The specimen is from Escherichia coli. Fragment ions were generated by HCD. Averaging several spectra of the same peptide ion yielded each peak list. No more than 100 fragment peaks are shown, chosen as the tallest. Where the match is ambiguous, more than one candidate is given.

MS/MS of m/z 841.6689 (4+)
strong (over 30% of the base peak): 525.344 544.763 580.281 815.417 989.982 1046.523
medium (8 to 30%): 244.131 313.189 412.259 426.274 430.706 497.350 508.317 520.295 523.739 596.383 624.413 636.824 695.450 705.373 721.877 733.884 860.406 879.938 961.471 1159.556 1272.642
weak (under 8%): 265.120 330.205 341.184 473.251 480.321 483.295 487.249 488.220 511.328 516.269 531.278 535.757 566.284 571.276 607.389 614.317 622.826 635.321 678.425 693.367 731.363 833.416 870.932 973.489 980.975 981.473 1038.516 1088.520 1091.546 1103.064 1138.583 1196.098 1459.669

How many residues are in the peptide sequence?
Number of residues: 30.

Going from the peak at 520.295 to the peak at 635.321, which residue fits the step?
A gap of 115.026 fits aspartate (D), residue mass 115.027.

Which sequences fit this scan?
IAGHHSQEIDAILGYEYGPVAVHRDDMITR
Conf.: 99%
Could also be: none

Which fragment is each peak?
520.295 is y4, 635.321 is y5, 705.373 is y12(2+), 733.884 is y13(2+), 815.417 is y14(2+), 879.938 is y15(2+), 961.471 is y16(2+), 989.982 is y17(2+), 1046.523 is y18(2+), 1103.064 is y19(2+), 1138.583 is y20(2+), 1196.098 is y21(2+), 516.269 is b5, 731.363 is b7, 860.406 is b8, 430.706 is b8(2+), 973.489 is b9, 487.249 is b9(2+), 1088.520 is b10, 544.763 is b10(2+), 1159.556 is b11, 580.281 is b11(2+), 1272.642 is b12, 636.824 is b12(2+), 693.367 is b13(2+), 721.877 is b14(2+), 870.932 is y15-H2O(2+), 980.975 is y17-H2O(2+), 981.473 is y17-NH3(2+), 535.757 is b10-H2O(2+), 571.276 is b11-H2O(2+)

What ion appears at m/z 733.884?
m/z: 733.884 | Ion: y13(2+) | Description: the last 13 residues (GPVAVHRDDMITR), charge 2+

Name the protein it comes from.
Glutamate 5-kinase (proB, P0A7B5), residues 338 to 367.